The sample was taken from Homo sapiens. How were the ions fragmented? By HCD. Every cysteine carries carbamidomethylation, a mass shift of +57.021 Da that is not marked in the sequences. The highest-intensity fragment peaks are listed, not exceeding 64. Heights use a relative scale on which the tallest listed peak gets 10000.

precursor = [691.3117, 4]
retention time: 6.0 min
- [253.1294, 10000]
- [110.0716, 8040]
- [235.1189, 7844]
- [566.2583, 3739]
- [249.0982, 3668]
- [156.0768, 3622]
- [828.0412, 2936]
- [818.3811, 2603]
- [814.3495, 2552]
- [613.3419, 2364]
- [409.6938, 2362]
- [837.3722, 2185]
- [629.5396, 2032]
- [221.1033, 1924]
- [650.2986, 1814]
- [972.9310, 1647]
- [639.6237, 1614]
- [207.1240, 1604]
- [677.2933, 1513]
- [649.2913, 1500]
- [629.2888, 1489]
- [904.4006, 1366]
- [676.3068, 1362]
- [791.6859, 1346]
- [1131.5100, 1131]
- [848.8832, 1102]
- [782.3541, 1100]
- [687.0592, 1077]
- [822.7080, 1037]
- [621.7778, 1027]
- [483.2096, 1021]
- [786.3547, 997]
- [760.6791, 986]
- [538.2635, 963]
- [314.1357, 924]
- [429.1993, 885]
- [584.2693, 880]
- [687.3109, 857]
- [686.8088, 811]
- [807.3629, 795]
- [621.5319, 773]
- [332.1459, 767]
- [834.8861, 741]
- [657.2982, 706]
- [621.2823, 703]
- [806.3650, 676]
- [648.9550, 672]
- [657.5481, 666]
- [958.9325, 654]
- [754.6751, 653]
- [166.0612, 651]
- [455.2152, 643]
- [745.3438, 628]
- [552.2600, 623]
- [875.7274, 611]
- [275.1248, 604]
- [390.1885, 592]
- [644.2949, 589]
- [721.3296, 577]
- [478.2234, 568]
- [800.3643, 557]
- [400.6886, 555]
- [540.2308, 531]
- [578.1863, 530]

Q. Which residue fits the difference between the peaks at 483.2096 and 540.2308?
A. Here the gap is 57.0212, a match for glycine (G) with its residue mass of 57.0215.

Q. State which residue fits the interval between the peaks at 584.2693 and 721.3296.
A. The gap is 137.0603, which matches histidine (H), residue mass 137.0589.

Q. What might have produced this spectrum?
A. [Gln->pyro-Glu]-QHPHGHHPHGHHPHGHHPHGHHPH, 0.99

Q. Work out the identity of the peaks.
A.
110.0716,immonium H
156.0768,y1
221.1033,a2
235.1189,y2-H2O
249.0982,b2
253.1294,y2
275.1248,int HH
332.1459,int HGH
390.1885,y3
409.6938,y7²⁺
429.1993,int HPHG
455.2152,a4
478.2234,y8²⁺
483.2096,b4
540.2308,b5
566.2583,int PHGHH
584.2693,y5
621.7778,b11²⁺
629.2888,y22⁴⁺
629.5396,y22⁴⁺+i
648.9550,b17³⁺
649.2913,a6
650.2986,y17³⁺
677.2933,b6
686.8088,prec-H2O⁴⁺
687.0592,prec-NH3⁴⁺
687.3109,prec-NH3⁴⁺+i
721.3296,y6
760.6791,y20³⁺
786.3547,a7
791.6859,b21³⁺
806.3650,y21³⁺
807.3629,b14²⁺
814.3495,b7
818.3811,y7
837.3722,b22³⁺
904.4006,b16²⁺
972.9310,b17²⁺